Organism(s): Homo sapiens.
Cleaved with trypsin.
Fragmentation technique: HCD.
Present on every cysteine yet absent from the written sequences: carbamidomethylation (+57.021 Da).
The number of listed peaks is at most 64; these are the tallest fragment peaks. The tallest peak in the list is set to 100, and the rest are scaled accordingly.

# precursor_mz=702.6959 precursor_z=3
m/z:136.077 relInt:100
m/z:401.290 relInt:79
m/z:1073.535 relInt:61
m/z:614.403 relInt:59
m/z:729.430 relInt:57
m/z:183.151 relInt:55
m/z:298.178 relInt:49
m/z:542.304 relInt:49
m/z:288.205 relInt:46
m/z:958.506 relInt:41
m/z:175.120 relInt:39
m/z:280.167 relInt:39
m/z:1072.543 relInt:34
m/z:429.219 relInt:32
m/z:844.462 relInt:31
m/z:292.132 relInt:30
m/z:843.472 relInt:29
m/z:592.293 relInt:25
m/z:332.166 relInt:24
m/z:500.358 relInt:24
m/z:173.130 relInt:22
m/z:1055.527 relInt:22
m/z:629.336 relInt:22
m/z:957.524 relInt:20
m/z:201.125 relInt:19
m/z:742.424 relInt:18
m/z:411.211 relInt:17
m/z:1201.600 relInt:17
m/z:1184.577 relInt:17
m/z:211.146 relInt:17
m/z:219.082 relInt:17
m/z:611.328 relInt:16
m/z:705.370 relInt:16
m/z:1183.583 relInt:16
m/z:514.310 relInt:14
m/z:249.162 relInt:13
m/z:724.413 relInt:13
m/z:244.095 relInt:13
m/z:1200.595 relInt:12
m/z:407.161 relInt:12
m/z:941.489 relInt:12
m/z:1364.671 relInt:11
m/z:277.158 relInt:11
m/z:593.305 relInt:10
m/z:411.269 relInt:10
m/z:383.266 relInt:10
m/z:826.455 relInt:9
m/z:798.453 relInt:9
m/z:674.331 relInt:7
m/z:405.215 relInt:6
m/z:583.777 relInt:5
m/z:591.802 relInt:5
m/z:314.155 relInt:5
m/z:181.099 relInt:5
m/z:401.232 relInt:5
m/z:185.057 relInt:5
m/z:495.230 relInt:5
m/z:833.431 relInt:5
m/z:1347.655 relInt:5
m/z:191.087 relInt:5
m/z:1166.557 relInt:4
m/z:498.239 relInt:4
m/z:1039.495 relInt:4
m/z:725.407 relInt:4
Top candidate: LSPISMLYQDN(deam)NDNVILR (0.55) or LSPISMLYQDNN(deam)DNVILR (0.40)
Protein: Growth/differentiation factor 3 (GDF3, Q9NR23) | Protein's organism: Homo sapiens | Neutral mass: 2105.066 Da
Peak identities (best match):
136.077 → Y immonium
173.130 → a2
175.120 → y1
183.151 → internal-PI-CO
191.087 → internal-SM-CO
201.125 → b2
211.146 → internal-PI
219.082 → internal-SM
244.095 → internal-QD
249.162 → internal-LY-CO
277.158 → internal-LY
280.167 → b3-H2O
288.205 → y2
292.132 → internal-YQ
298.178 → b3
314.155 → internal-ISM-H2O
332.166 → internal-ISM
383.266 → a4
401.290 → y3
405.215 → internal-LYQ
407.161 → internal-YQD
411.269 → b4
429.219 → internal-PISM
495.230 → internal-SMLY
500.358 → y4
542.304 → internal-PISML
592.293 → y10-H2O(2+)
611.328 → b6-H2O
614.403 → y5
629.336 → b6
705.370 → internal-PISMLY
724.413 → b7-H2O
729.430 → y6
742.424 → b7
826.455 → y7-NH3
843.472 → y7
941.489 → y8-NH3
958.506 → y8
1055.527 → y9-H2O
1073.535 → y9
1183.583 → y10-H2O
1184.577 → y10-NH3
1201.600 → y10
1364.671 → y11